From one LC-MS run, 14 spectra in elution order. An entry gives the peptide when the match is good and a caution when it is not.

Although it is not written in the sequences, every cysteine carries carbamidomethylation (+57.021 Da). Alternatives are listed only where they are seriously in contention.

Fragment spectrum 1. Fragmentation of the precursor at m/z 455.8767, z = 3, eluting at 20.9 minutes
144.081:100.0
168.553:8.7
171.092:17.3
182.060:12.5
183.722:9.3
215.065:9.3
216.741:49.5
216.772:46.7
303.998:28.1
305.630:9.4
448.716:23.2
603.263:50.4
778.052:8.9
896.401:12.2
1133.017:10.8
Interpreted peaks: -
Interpretation: none found

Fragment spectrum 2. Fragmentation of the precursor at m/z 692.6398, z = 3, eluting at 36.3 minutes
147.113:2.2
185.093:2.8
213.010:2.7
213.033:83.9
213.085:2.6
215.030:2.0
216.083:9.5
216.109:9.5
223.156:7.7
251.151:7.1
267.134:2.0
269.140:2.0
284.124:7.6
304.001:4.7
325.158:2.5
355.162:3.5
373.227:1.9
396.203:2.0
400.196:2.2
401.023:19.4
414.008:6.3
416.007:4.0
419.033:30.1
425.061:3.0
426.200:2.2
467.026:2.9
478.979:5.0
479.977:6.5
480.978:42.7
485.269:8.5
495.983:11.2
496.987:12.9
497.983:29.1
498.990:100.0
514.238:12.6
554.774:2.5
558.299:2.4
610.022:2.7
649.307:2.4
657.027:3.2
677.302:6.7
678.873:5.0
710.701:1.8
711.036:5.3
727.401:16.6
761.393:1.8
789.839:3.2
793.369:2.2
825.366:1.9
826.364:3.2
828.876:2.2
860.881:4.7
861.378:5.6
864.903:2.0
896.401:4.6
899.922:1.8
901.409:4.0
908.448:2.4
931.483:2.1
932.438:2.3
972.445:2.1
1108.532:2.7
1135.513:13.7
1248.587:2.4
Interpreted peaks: 147.113 = y1+ | 789.839 = y12++ | 825.366 = y13++ | 860.881 = y14++ | 896.401 = y15++ | 213.085 = b2+ | 284.124 = b3+ | 355.162 = b4+ | 426.200 = b5+ | 828.876 = y14-CH4SO++ | 185.093 = a2+ | 861.378 = y14++ iso1
Interpretation: DPAAAAGM(+15.99)TREEYEEYQK at M+1 80%

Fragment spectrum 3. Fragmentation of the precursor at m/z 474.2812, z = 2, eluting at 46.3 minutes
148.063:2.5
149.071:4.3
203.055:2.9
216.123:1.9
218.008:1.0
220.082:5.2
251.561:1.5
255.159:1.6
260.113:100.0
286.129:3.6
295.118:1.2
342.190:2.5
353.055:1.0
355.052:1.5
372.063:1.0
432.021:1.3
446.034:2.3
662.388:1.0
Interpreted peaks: 662.388 = y6+
Interpretation: ALTPAIYAK 55%

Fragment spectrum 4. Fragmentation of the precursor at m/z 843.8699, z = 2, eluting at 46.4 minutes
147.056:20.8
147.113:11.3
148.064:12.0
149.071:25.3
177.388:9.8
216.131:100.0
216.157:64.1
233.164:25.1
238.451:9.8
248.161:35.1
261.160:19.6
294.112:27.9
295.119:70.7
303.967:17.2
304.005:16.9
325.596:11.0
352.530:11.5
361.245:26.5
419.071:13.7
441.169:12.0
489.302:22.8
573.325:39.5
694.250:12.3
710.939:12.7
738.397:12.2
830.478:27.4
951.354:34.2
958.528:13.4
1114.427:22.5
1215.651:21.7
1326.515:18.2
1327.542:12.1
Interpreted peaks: 147.113 = y1+ | 248.161 = y2+ | 361.245 = y3+ | 573.325 = y5+ | 694.250 = b6+ | 951.354 = b8+ | 1114.427 = b9+
Interpretation: M(+15.99)NYSAE(-18.01)QEYPDLTK 15% / M(+15.99)NYS(-18.01)AEQEYPDLTK 15% / M(+15.99)NYSAEQE(-18.01)YPDLTK 5%
The fragments leave the site open.

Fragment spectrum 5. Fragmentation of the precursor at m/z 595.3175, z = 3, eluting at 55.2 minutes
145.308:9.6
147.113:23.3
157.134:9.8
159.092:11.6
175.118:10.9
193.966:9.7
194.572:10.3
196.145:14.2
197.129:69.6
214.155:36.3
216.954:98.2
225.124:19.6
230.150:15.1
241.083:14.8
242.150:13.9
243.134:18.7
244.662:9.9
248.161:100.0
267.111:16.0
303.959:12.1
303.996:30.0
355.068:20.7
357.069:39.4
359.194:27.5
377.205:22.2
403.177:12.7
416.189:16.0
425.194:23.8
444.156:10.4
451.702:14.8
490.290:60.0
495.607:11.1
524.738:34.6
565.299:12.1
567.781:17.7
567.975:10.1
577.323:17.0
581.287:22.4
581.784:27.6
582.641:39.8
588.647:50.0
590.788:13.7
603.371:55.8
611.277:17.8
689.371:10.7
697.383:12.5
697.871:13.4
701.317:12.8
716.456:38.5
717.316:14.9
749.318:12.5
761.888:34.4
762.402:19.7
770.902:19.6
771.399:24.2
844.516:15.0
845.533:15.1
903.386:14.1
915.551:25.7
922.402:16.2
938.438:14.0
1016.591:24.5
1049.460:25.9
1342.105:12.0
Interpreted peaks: 147.113 = y1+ | 248.161 = y2+ | 377.205 = y3+ | 490.290 = y4+ | 603.371 = y5+ | 716.456 = y6+ | 844.516 = y7+ | 915.551 = y8+ | 1016.591 = y9+ | 770.902 = y13++ | 242.150 = b2+ | 230.150 = y2-H2O+ | 359.194 = y3-H2O+ | 761.888 = y13-H2O++ | 225.124 = b2-NH3+ | 749.318 = b6-NH3+ | 425.194 = b7-H2O++ | 1049.460 = b9-NH3+ | 524.738 = b9-H2O++ | 581.287 = b10-H2O++ | 214.155 = a2+ | 588.647 = p-H2O+++ | 243.134 = int(LE) | 267.111 = int(EH) | 581.784 = b10-H2O++ iso1 | 771.399 = y13++ iso1
Interpretation: QLEEEHTAQIIIETK at M+2 99%
Monoisotopic mass: 1780.9207 Da
Share of listed intensity explained: 52%

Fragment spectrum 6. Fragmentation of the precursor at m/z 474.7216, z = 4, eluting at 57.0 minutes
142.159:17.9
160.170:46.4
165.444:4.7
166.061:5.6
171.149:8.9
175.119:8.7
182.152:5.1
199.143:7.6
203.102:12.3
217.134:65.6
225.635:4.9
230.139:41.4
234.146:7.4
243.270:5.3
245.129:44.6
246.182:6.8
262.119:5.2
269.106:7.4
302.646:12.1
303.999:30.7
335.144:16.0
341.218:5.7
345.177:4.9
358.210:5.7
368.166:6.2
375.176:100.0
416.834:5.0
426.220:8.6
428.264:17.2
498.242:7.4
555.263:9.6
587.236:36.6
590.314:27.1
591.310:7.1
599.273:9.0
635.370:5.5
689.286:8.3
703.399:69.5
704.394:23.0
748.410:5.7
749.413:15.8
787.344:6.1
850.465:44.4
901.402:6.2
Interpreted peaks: 175.119 = y1+ | 587.236 = y4+ | 787.344 = y6+ | 901.402 = y7+ | 269.106 = b2+ | 368.166 = b6++ | 498.242 = b8++ | 555.263 = b9++
Interpretation: MHESLHLFNSICN(+0.98)HR 55%

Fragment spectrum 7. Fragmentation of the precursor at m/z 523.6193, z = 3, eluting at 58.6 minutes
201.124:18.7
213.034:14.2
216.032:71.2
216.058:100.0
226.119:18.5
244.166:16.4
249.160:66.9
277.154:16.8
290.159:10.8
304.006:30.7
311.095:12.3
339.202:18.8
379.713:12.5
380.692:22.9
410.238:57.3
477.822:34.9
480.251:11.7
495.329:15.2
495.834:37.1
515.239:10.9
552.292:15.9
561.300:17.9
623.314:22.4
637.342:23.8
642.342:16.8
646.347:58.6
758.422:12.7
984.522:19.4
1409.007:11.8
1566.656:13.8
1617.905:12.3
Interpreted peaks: 244.166 = y2+ | 642.342 = y5+ | 984.522 = y8+ | 561.300 = y9++ | 646.347 = y11++ | 277.154 = b2+ | 552.292 = y9-H2O++ | 637.342 = y11-H2O++ | 249.160 = a2+
Interpretation: YLGLHTQLHFNPK at M+1 90%
Monoisotopic mass: 1566.8307 Da
Share of listed intensity explained: 31%

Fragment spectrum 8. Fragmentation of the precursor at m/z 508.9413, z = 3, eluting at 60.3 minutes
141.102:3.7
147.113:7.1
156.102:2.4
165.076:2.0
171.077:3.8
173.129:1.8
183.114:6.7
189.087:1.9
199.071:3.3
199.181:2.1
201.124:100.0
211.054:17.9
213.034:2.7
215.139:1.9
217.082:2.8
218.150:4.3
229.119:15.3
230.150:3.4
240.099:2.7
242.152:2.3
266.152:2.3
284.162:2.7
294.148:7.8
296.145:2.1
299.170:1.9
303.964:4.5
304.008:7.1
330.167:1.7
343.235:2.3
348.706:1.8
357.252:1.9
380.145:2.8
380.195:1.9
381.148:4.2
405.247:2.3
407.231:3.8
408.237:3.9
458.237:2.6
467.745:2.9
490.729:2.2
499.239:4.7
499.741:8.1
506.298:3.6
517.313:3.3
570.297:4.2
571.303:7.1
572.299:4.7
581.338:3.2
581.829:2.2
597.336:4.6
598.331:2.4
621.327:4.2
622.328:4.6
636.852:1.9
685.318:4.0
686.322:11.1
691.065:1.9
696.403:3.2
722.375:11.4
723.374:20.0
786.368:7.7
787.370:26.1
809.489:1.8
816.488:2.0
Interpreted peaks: 147.113 = y1+ | 218.150 = y2+ | 597.336 = y5+ | 299.170 = y5++ | 696.403 = y6+ | 348.706 = y6++ | 809.489 = y7+ | 405.247 = y7++ | 217.082 = b2+ | 201.124 = y2-NH3+ | 330.167 = y3-NH3+ | 581.338 = y10-NH3++ | 199.071 = b2-H2O+ | 189.087 = a2+ | 380.195 = int(HLE)
Interpretation: ESEQQLLVHLEAK at M+1 99%
Monoisotopic mass: 1522.7991 Da
Share of listed intensity explained: 36%

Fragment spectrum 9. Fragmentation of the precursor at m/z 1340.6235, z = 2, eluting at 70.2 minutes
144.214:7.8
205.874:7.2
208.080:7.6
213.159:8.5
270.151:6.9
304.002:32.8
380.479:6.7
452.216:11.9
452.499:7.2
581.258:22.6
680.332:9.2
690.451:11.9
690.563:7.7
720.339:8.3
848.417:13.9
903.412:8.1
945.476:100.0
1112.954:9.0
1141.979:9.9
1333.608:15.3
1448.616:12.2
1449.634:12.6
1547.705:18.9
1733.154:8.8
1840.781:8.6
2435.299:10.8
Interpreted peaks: 452.216 = y4+ | 581.258 = y5+ | 680.332 = y6+ | 848.417 = y8+ | 945.476 = y9+ | 1333.608 = y13+ | 1448.616 = y14+ | 1547.705 = y15+ | 213.159 = b2+
Interpretation: VLVSGPATDYEVN(+0.98)GTDDPPAVEMSSK at M+1 90%
Monoisotopic mass: 2678.2269 Da
Share of listed intensity explained: 55%

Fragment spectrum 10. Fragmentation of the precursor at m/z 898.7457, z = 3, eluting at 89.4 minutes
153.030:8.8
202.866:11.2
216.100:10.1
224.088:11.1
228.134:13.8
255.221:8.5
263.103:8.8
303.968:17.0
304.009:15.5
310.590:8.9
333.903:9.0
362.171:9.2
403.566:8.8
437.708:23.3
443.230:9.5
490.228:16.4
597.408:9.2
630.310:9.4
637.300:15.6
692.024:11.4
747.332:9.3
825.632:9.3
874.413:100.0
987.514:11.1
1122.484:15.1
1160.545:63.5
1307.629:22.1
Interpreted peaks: 874.413 = y7+ | 437.708 = y7++ | 216.100 = b2+ | 443.230 = b4+
Interpretation: NTLNPYYNESFSFEIPQDQMQK at M+1 60%

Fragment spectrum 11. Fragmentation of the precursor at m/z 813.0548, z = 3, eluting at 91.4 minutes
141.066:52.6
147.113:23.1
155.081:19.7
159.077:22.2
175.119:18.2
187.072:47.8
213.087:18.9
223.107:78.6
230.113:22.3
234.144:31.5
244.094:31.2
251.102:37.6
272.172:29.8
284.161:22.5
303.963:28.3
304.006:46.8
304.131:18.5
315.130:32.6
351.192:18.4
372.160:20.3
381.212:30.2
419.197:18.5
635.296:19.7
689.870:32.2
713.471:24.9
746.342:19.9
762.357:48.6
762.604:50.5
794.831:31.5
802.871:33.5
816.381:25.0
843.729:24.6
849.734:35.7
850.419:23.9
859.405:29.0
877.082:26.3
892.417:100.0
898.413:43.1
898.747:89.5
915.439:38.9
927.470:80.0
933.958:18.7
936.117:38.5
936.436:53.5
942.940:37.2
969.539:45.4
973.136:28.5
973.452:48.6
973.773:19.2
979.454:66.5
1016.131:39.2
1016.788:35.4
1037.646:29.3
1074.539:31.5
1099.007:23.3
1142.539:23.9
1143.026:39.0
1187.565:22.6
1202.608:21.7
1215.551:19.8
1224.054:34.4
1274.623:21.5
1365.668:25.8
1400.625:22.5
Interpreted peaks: 175.119 = y1+ | 351.192 = y5++ | 927.470 = y7+ | 1074.539 = y8+ | 1202.608 = y9+ | 1365.668 = y10+ | 892.417 = y14++ | 942.940 = y15++ | 251.102 = b2+ | 933.958 = y15-H2O++ | 635.296 = b6-H2O+ | 223.107 = a2+
Interpretation: SYTSLTPGYTYQFPEFHLER at M+1 90%
Monoisotopic mass: 2435.1434 Da
Share of listed intensity explained: 22%

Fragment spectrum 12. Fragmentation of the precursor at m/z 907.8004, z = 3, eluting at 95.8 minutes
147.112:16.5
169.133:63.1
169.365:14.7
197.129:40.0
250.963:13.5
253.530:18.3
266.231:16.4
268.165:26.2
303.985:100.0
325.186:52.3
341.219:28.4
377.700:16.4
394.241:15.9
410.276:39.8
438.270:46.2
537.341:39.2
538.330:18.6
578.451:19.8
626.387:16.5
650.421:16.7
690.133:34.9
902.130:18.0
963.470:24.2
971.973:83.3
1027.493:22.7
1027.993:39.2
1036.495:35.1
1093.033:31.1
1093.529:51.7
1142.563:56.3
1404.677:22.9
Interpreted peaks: 147.112 = y1+ | 1404.677 = y13+ | 971.973 = y18++ | 1036.495 = y19++ | 1093.033 = y20++ | 1142.563 = y21++ | 197.129 = b2+ | 268.165 = b3+ | 325.186 = b4+ | 438.270 = b5+ | 537.341 = b6+ | 650.421 = b7+ | 963.470 = y18-NH3++ | 1027.493 = y19-H2O++ | 1027.993 = y19-NH3++ | 169.133 = a2+ | 410.276 = a5+ | 902.130 = p-NH3+++ | 341.219 = int(VAGI) | 1093.529 = y20++ iso1
Interpretation: PVAGIVIEPIQAEGGDNHASPDFFIK 90%
Monoisotopic mass: 2720.3810 Da
Precursor error: -0.6 ppm
Share of listed intensity explained: 73%

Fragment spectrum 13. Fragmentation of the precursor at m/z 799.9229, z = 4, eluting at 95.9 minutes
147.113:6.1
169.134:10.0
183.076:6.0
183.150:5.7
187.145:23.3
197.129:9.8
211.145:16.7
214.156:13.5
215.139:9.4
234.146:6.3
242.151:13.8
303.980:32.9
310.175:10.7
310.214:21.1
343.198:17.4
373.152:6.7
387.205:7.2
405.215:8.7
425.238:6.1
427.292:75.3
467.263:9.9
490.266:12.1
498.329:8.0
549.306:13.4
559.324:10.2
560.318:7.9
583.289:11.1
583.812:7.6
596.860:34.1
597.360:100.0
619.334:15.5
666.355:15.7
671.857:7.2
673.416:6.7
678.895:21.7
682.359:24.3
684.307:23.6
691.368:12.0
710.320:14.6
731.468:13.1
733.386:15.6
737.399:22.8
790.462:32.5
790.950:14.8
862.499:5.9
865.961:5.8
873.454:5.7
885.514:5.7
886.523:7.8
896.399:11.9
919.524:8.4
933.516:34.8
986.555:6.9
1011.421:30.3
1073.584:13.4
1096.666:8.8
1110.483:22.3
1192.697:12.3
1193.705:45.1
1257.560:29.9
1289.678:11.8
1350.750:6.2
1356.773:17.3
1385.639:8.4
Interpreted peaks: 666.355 = y6+ | 737.399 = y7+ | 933.516 = y9+ | 467.263 = y9++ | 865.961 = y18++ | 197.129 = b5+++ | 583.812 = b10++ | 619.334 = b11++ | 1350.750 = b12+ | 733.386 = b13++ | 1073.584 = y11-H2O+ | 671.857 = y14-H2O++
Interpretation: KPIHLSFDIDALDPSVSPATGTPVAGGLTYR at M+1 90%
Monoisotopic mass: 3194.6612 Da
Share of listed intensity explained: 15%

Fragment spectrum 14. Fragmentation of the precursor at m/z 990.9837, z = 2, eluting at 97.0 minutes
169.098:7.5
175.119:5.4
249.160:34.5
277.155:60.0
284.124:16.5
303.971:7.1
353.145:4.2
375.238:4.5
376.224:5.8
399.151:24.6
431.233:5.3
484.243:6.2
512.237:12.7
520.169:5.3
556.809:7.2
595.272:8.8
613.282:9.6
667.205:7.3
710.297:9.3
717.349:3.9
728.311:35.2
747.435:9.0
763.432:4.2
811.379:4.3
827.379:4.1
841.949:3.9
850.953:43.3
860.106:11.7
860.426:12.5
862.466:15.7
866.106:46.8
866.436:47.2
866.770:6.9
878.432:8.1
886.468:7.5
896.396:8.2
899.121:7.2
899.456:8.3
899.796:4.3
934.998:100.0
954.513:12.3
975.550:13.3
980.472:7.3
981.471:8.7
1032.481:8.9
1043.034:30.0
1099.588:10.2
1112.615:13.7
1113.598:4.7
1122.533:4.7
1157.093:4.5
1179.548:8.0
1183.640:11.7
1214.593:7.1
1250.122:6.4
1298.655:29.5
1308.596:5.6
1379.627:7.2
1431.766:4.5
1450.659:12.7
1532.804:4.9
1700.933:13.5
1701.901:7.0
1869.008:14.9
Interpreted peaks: 175.119 = y1+ | 717.349 = y6+ | 1032.481 = y8+ | 1179.548 = y9+ | 1308.596 = y10+ | 1379.627 = y11+ | 1450.659 = y12+ | 431.233 = b4+ | 981.471 = p-H2O++
Interpretation: VALM(+15.99)VAAEFWEQGDLER at M+1 90%
Monoisotopic mass: 1978.9459 Da
Share of listed intensity explained: 7%

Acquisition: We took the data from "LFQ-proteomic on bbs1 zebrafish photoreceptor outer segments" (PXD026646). Derived from Danio rerio. The sample: material: photoreceptor outer segments (retina); genotype: wild type sibling; time: adult, 5 months; extract: sucrose gradient enriched outer segments. Protein cleavage by trypsin. The instrument in this experiment was Q Exactive HF; ions were fragmented by HCD.